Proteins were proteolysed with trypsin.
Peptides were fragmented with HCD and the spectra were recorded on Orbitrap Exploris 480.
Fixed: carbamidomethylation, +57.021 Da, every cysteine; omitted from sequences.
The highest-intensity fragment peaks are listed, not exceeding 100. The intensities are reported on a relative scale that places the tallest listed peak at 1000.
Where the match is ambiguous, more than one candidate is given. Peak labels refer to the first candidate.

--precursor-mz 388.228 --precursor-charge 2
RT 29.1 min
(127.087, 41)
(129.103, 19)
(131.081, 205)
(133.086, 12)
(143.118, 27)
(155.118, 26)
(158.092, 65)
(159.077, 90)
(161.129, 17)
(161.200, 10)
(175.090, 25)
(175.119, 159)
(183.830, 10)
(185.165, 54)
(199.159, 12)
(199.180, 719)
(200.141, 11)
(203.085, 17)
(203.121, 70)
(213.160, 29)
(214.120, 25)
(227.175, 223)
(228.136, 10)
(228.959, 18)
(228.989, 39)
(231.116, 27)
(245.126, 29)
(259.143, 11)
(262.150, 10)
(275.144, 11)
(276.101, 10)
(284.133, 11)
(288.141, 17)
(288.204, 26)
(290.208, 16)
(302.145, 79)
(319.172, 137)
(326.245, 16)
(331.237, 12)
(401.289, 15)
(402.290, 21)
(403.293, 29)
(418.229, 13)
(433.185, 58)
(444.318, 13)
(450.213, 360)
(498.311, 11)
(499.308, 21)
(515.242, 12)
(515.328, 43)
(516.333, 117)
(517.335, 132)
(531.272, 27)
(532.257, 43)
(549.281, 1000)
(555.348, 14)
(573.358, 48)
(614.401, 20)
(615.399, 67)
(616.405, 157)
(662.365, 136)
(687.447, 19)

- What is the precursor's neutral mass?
  The value is 774.441 Da, the product of (m/z − 1.00728) and 2.

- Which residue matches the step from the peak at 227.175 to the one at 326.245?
  Here the gap is 99.070, a match for valine (V) with its residue mass of 99.068.

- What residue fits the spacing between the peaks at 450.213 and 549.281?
  Subtraction gives 99.068, which matches the residue mass of valine (V) (99.068).

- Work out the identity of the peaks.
  175.12 (y1 +R), 262.15 (y2 +S), 319.17 (y3 +G), 450.21 (y4 +M), 549.28 (y5 +V), 275.14 (y5^2+), 662.37 (y6 +I), 227.18 (b2 +LI), 326.25 (b3 +V), 158.09 (y1-17), 245.13 (y2-17), 302.15 (y3-17), 433.19 (y4-17), 531.27 (y5-18), 532.26 (y5-17), 199.18 (a2), 185.17 (internal IV-28), 203.12 (internal VM-28), 213.16 (internal IV), 231.12 (internal VM), 276.10 (internal MGS)

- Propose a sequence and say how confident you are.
  LIVMGSR
ID confidence: very strong, 99%
Not ruled out: n/a

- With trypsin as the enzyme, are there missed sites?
  None.